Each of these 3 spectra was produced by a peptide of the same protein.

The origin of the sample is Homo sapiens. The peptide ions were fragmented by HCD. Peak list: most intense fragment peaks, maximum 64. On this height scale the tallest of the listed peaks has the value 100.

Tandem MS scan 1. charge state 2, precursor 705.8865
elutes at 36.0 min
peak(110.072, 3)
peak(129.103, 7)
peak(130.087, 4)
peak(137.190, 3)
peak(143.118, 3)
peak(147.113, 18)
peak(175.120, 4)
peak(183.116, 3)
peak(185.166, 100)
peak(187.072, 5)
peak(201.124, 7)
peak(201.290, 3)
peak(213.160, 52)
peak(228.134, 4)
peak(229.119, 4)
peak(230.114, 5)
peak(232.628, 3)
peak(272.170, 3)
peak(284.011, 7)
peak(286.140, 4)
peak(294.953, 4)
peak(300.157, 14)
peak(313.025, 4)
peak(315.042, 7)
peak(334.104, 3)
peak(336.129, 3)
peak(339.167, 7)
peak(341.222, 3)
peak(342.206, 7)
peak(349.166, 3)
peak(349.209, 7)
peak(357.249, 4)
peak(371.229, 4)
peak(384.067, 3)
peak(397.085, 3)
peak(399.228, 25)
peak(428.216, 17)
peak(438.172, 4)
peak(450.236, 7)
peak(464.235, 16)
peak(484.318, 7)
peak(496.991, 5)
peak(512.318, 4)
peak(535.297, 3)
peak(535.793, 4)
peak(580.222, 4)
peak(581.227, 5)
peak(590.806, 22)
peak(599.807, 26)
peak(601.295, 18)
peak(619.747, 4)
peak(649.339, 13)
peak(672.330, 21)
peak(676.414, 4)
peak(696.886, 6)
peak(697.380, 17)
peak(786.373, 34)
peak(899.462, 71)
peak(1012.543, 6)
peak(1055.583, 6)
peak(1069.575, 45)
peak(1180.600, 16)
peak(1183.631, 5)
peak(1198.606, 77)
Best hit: IVEGILNAHDTTK
Probability correct: 99%
Peak identities:
147.113  y(1) +K
349.209  y(3) +TT
464.235  y(4) +D
601.295  y(5) +H
672.330  y(6) +A
786.373  y(7) +N
899.462  y(8) +L
450.236  y(8)²⁺
1012.543  y(9) +I
1069.575  y(10) +G
1198.606  y(11) +E
599.807  y(11)²⁺
649.339  y(12)²⁺ +V
213.160  b(2) +IV
342.206  b(3) +E
399.228  b(4) +G
512.318  b(5) +I
129.103  y(1)-H2O
130.087  y(1)-NH3
1180.600  y(11)-H2O
590.806  y(11)-H2O²⁺
185.166  a(2)
371.229  a(4)
696.886  parent-H2O²⁺
697.380  parent-NH3²⁺
187.072  int(EG)
201.124  int(VE-CO)
228.134  int(LN)
229.119  int(VE)
286.140  int(VEG)
300.157  int(EGI)
438.172  int(NAHD)
110.072  immonium H

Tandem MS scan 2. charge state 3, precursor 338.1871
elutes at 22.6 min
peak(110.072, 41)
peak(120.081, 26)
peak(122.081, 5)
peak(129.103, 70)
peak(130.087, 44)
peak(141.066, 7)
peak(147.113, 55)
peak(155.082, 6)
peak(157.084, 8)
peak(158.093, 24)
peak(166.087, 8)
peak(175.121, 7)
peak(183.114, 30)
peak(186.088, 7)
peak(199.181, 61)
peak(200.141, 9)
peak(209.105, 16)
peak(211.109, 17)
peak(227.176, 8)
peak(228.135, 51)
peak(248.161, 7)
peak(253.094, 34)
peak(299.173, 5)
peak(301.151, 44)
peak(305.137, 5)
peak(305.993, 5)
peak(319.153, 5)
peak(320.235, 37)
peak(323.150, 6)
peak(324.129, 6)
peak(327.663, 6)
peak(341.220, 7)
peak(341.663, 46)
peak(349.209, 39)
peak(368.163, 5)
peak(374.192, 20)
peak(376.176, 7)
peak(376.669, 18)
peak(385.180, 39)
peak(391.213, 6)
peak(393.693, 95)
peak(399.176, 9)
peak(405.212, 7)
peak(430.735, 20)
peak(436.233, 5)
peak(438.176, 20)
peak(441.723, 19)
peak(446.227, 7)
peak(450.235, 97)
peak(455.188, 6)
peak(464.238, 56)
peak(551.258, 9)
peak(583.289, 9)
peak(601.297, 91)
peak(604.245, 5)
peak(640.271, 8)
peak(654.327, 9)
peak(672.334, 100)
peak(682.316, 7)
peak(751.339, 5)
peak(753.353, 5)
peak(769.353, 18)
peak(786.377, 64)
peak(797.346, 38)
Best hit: ILNAHDTTK
Probability correct: 99%
Peak identities:
147.113  y(1) +K
248.161  y(2) +T
349.209  y(3) +T
464.238  y(4) +D
601.297  y(5) +H
301.151  y(5)²⁺
672.334  y(6) +A
786.377  y(7) +N
393.693  y(7)²⁺
450.235  y(8)²⁺ +L
227.176  b(2) +IL
341.220  b(3) +N
129.103  y(1)-H2O
130.087  y(1)-NH3
446.227  y(4)-H2O
583.289  y(5)-H2O
654.327  y(6)-H2O
327.663  y(6)-H2O²⁺
769.353  y(7)-NH3
385.180  y(7)-NH3²⁺
441.723  y(8)-NH3²⁺
374.192  b(7)-H2O²⁺
199.181  a(2)
158.093  int(NA-CO)
186.088  int(NA)
200.141  int(LN-CO)
209.105  int(AH)
228.135  int(LN)
253.094  int(HD)
299.173  int(LNA)
323.150  int(NAH)
324.129  int(AHD)
436.233  int(LNAH)
438.176  int(NAHD)
455.188  int(HDTT)
110.072  immonium H

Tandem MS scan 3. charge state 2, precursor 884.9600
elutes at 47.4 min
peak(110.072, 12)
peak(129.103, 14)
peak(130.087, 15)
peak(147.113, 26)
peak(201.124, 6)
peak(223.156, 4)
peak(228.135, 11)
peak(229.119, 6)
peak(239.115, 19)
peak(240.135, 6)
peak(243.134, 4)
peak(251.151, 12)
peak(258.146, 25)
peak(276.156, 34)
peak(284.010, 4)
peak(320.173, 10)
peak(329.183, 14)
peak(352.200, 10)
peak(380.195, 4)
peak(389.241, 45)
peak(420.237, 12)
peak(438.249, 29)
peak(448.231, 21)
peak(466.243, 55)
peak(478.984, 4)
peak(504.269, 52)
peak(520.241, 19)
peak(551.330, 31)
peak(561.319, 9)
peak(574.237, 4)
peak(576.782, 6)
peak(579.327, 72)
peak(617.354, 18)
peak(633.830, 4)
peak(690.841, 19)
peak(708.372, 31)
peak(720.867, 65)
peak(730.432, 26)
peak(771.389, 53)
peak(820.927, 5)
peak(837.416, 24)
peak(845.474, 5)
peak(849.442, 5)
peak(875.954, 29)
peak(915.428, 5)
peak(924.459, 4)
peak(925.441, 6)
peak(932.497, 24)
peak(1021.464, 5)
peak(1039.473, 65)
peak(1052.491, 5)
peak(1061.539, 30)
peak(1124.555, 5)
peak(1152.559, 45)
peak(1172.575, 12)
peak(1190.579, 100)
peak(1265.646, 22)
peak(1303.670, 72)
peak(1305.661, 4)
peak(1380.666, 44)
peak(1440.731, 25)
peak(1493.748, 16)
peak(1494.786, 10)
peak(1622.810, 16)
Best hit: AGVTHLEESDIIDLEK
Probability correct: 99%
Peak identities:
147.113  y(1) +K
276.156  y(2) +E
389.241  y(3) +L
504.269  y(4) +D
617.354  y(5) +I
730.432  y(6) +I
845.474  y(7) +D
932.497  y(8) +S
1061.539  y(9) +E
1190.579  y(10) +E
1303.670  y(11) +L
1440.731  y(12) +H
720.867  y(12)²⁺
771.389  y(13)²⁺ +T
820.927  y(14)²⁺ +V
849.442  y(15)²⁺ +G
228.135  b(3) +AGV
329.183  b(4) +T
466.243  b(5) +H
579.327  b(6) +L
708.372  b(7) +E
837.416  b(8) +E
1039.473  b(10) +SD
520.241  b(10)²⁺
1152.559  b(11) +I
576.782  b(11)²⁺
1265.646  b(12) +I
1380.666  b(13) +D
690.841  b(13)²⁺
1493.748  b(14) +L
1622.810  b(15) +E
129.103  y(1)-H2O
130.087  y(1)-NH3
258.146  y(2)-H2O
1172.575  y(10)-H2O
448.231  b(5)-H2O
561.319  b(6)-H2O
1021.464  b(10)-H2O
438.249  a(5)
551.330  a(6)
875.954  parent-H2O²⁺
201.124  int(VT)
223.156  int(HL-CO)
229.119  int(DI)
239.115  int(TH)
243.134  int(LE)
251.151  int(HL)
352.200  int(THL)
380.195  int(HLE)
110.072  immonium H

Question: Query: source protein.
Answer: Ubiquitin carboxyl-terminal hydrolase 32 (USP32, Q8NFA0).